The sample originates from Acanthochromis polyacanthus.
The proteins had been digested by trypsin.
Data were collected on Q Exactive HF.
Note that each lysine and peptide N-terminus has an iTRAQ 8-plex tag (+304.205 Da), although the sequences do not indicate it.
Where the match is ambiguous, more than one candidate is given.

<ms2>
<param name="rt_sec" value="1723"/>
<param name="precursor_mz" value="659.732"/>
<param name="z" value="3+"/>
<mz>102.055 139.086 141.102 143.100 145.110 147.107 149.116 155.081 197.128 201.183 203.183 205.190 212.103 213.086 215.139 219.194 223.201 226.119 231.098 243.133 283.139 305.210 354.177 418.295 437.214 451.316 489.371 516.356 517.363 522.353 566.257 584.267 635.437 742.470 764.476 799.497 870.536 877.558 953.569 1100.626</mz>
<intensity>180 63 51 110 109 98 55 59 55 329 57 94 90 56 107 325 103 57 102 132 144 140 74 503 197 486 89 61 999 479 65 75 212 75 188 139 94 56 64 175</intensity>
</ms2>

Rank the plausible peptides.
1. LVPGAGATEIELAK | 0.99

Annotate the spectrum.
517.363: b2
418.295: b1
451.316: y1
522.353: y2
635.437: y3
764.476: y4
102.055: imm E
1100.626: b9
283.139: internal PGAG
305.210: cleaved tag
799.497: b6
243.133: internal EI
215.139: internal EI-CO
231.098: internal TE
870.536: b7
489.371: a2
742.470: b5
354.177: internal PGAGA
953.569: b8-H2O
155.081: internal PG
226.119: internal PGA
213.086: internal TE-H2O
877.558: y5
197.128: internal VP

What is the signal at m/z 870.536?
At m/z 870.536: b7, corresponding to the first 7 residues (LVPGAGA), charge 1+.

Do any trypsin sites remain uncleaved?
Missed cleavages: none.